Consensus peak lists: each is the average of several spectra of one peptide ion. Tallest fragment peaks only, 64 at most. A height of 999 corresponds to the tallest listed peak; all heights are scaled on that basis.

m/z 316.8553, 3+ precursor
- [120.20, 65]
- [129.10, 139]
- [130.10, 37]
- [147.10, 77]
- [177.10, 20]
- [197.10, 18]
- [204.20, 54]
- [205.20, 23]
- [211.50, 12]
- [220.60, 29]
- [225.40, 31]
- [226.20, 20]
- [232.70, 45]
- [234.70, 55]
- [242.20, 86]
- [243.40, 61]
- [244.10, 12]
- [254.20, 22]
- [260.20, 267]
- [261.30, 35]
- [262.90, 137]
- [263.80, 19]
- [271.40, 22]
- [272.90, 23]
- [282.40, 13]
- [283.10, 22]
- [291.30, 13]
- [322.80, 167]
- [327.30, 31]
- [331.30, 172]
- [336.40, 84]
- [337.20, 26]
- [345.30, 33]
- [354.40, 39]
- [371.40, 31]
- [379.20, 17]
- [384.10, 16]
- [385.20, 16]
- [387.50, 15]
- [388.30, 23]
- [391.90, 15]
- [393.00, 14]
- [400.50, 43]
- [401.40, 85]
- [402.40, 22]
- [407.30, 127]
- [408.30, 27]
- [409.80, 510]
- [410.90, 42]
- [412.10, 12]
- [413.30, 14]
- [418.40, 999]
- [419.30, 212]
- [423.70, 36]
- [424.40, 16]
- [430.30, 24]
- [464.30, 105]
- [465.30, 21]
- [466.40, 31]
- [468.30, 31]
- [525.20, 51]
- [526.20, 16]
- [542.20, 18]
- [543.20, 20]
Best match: LKENGFIK - confident
Modified residues: none
Elemental formula: C44H73N11O12
Matched intensity: 47%
Bonds covered: 6 of 7
Order not shown by the fragments: E3-N4
Peak labels: 129.10 y1-H2O | 147.10 y1 | 232.70 y4++ | 242.20 b2 | 260.20 y2 | 262.90 b5-H2O++ | 336.40 b6-H2O++ | 407.30 y3 | 408.30 y3 13C | 418.40 y7++ | 464.30 y4 | 465.30 y4 13C

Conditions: The sample under study is from Escherichia coli. Peptides were fragmented with CID. Low-resolution MS/MS; allow 0.5 m/z on fragment masses.